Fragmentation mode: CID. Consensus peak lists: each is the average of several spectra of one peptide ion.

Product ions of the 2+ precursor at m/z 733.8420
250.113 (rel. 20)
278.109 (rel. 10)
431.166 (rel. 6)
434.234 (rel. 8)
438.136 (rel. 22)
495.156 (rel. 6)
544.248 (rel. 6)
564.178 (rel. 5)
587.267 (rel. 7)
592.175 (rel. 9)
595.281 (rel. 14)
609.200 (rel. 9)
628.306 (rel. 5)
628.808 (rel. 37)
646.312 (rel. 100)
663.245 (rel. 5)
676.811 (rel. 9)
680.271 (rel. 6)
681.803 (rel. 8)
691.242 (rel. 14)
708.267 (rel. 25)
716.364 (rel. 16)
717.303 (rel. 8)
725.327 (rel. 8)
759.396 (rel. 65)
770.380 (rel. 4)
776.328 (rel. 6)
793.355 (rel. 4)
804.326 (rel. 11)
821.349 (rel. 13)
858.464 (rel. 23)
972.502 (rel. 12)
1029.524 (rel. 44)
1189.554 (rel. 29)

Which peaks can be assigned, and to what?
  434.234 y4
  646.312 y6
  759.396 y7
  858.464 y8
  972.502 y9
  1029.524 y10
  1189.554 y11
  595.281 y11^2+
  676.811 y12^2+
  278.109 b2
  438.136 b3
  495.156 b4
  609.200 b5
  708.267 b6
  821.349 b7
  628.306 y6-H2O
  592.175 b5-NH3
  691.242 b6-NH3
  804.326 b7-NH3
  250.113 a2
  680.271 a6
  793.355 a7
  431.166 C(+57.02)GNV internal

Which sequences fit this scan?
1) NYC(+57.02)GNVLPDGMVK - confident